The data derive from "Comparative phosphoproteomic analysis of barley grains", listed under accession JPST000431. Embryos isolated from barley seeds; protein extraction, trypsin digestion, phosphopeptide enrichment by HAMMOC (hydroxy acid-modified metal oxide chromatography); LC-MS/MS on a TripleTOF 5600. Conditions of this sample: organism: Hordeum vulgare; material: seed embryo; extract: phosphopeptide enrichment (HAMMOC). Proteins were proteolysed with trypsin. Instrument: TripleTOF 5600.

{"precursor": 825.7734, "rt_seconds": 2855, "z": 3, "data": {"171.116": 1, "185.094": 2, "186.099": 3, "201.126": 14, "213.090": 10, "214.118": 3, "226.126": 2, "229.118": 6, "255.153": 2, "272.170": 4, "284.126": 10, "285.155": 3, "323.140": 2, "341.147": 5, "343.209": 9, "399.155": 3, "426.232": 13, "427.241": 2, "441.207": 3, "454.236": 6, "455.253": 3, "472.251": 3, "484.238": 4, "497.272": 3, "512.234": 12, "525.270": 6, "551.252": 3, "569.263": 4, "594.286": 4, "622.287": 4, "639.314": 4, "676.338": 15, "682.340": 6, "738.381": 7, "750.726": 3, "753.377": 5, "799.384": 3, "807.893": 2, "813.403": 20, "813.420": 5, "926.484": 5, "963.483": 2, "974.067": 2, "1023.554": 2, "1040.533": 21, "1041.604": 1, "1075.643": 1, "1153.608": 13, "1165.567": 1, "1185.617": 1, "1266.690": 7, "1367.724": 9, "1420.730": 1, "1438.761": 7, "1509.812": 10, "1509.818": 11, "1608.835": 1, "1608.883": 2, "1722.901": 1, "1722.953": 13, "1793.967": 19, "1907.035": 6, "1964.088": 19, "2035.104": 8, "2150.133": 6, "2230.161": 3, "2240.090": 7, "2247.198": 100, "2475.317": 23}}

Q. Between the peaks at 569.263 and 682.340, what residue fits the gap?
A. The spacing of 113.077 matches leucine or isoleucine (L/I), whose residue mass is 113.084.

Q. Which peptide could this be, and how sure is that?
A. DLPDAGLANVAATLINLHGFEAPR
Match probability: 99%

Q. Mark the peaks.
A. 201.126 = a2; 214.118 = internal NV; 229.118 = b2; 272.170 = y2; 284.126 = internal PDA; 285.155 = internal ANV; 341.147 = internal PDAG; 343.209 = y3; 454.236 = y4-H2O; 472.251 = y4; 484.238 = a5; 512.234 = b5; 525.270 = internal PDAGLA; 551.252 = b6-H2O; 569.263 = b6; 676.338 = y6; 682.340 = b7; 753.377 = b8; 813.403 = y7; 926.484 = y8; 1040.533 = y9; 1153.608 = y10; 1266.690 = y11; 1367.724 = y12; 1438.761 = y13; 1509.818 = y14; 1608.883 = y15; 1722.953 = y16; 1793.967 = y17; 1907.035 = y18; 1964.088 = y19; 2035.104 = y20; 2150.133 = y21; 2230.161 = y22-NH3; 2247.198 = y22

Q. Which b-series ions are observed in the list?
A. b2, b5, b6, b7 and b8.